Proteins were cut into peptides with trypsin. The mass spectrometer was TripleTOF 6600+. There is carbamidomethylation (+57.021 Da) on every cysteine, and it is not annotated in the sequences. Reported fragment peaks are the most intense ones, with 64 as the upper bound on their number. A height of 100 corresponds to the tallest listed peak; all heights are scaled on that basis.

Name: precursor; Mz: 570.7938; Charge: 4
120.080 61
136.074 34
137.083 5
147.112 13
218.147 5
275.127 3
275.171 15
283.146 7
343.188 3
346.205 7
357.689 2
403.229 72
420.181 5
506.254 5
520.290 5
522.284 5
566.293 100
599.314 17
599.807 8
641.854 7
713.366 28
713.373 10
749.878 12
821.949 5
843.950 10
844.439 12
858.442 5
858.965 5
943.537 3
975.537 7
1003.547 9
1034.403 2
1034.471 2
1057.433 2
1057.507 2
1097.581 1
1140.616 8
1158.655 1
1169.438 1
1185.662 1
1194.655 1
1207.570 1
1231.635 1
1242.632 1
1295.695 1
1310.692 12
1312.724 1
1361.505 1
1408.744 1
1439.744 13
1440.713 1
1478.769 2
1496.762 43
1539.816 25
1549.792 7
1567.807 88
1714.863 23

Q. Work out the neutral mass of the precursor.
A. In daltons, 2279.146, from (m/z − 1.00728) × 4.

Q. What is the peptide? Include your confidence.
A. WRYPSLSLHGIEGAFYGAGAK
Certainty: 99%

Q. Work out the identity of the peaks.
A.
m/z 566.29: y_6
m/z 1567.81: b_14
m/z 403.23: y_5
m/z 120.08: F immonium
m/z 1496.76: b_13
m/z 136.07: Y immonium
m/z 713.37: y_7
m/z 1539.82: a_14
m/z 1714.86: b_15
m/z 599.31: b_10++
m/z 275.17: y_3
m/z 147.11: y_1
m/z 1439.74: b_12
m/z 1310.69: b_11
m/z 1003.55: b_8
m/z 1140.62: b_9
m/z 1549.79: b_14-H2O
m/z 346.21: y_4
m/z 975.54: a_8
m/z 218.15: y_2
m/z 506.25: b_3
m/z 343.19: b_2
m/z 1478.77: b_13-H2O

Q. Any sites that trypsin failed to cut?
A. Count: 1. Location: after R2.

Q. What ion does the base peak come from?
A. The peak at m/z 566.293 comes from y_6, that is, the last 6 residues (YGAGAK), charge 1+.

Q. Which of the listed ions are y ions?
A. y1, y2, y3, y4, y5, y6 and y7.